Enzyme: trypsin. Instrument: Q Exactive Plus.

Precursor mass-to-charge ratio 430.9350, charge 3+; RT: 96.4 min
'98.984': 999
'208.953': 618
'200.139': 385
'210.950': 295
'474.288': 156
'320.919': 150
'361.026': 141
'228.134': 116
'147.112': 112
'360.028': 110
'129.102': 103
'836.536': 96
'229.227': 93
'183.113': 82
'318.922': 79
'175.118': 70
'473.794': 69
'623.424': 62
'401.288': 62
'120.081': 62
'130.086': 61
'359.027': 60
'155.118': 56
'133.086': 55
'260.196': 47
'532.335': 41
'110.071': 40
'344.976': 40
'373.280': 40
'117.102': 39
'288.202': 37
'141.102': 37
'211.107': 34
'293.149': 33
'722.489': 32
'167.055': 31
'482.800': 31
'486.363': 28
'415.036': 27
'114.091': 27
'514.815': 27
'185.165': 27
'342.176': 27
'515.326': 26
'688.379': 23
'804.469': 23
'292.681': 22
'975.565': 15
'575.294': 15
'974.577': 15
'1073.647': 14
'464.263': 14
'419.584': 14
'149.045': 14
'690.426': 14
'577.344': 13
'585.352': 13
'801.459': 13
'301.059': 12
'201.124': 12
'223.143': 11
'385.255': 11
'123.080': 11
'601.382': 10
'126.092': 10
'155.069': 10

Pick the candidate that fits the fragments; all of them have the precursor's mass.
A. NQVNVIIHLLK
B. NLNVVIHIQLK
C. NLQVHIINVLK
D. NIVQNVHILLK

Best fit: D
b and y ions matched: 5 for A, 5 for B, 5 for C and 10 for D.

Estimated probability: 0.99
Marked peaks: 110.071 -> imm H, 129.102 -> y1-H2O, 130.086 -> y1-NH3, 147.112 -> y1, 200.139 -> a2, 211.107 -> b2-NH3, 228.134 -> b2, 260.196 -> y2, 342.176 -> int. VQN, 373.280 -> y3, 464.263 -> int. NVHI, 474.288 -> y8-NH3(2+), 482.800 -> y8(2+), 486.363 -> y4, 532.335 -> y9(2+), 623.424 -> y5, 722.489 -> y6, 836.536 -> y7